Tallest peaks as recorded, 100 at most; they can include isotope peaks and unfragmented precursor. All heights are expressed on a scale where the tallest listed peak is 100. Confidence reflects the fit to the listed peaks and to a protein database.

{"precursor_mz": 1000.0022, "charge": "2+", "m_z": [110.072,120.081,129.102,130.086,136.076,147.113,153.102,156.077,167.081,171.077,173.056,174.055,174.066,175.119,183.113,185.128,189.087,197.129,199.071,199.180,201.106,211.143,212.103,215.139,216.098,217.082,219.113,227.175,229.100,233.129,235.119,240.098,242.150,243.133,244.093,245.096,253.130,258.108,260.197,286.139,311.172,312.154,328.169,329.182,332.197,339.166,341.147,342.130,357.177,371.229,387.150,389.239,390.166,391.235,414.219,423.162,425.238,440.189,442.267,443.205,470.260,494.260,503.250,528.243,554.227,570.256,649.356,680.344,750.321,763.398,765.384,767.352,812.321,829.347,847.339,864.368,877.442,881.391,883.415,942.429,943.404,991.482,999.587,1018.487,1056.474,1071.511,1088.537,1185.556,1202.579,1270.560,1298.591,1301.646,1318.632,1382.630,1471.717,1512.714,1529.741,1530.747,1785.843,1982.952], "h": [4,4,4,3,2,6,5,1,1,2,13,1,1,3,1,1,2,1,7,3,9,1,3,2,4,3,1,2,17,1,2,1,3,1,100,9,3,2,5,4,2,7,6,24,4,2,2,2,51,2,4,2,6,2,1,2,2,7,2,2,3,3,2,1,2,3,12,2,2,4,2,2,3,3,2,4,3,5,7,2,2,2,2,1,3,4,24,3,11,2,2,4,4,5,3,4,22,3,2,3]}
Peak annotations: 147.113 (y(1)+) | 260.197 (y(2)+) | 389.239 (y(3)+) | 649.356 (y(5)+) | 763.398 (y(6)+) | 877.442 (y(7)+) | 991.482 (y(8)+) | 1088.537 (y(9)+) | 1202.579 (y(10)+) | 1301.646 (y(11)+) | 1529.741 (y(13)+) | 173.056 (b(2)+) | 244.093 (b(3)+) | 357.177 (b(4)+) | 470.260 (b(5)+) | 129.102 (y(1)-H2O+) | 130.086 (y(1)-NH3+) | 371.229 (y(3)-H2O+) | 1071.511 (y(9)-NH3+) | 1185.556 (y(10)-NH3+) | 1512.714 (y(13)-NH3+) | 339.166 (b(4)-H2O+) | 680.344 (b(7)-H2O+) | 216.098 (a(3)+) | 329.182 (a(4)+) | 442.267 (a(5)+) | 185.128 (int. AI) | 199.180 (int. II-CO) | 201.106 (int. PM-CO) | 211.143 (int. IP) | 212.103 (int. NP) | 215.139 (int. EI-CO) | 227.175 (int. II) | 229.100 (int. PM) | 242.150 (int. GAI) | 243.133 (int. EI) | 311.172 (int. VNP) | 328.169 (int. PMV) | 390.166 (int. PYE) | 440.189 (int. NPNN) | 503.250 (int. PYEI) | 136.076 (immonium Y) | 245.096 (b(3)+ 13C) | 1530.747 (y(13)+ 13C)
Peptide: DGAIIPMVNPNNNPYEIK
Conf.: confident, 99%
Elemental formula: C88H139N23O28S
Theoretical neutral mass: 1997.9881 Da
Backbone bonds with an ion: 14 of 17
Stretches of unproven order: D1-G2, P6-M7, P14-Y15

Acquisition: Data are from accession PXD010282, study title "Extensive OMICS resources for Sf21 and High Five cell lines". The study's record names Spodoptera frugiperda and Trichoplusia ni. Conditions of this sample: strain: Sf21; material: cells; extract: tryptic peptides, high pH reversed-phase prefractionated; method: MaxQuant Andromeda peak list, HCD FTMS. Enzymatic digestion was performed using trypsin. Processing: isotope clusters collapsed and converted to charge 1; other peaks left as measured.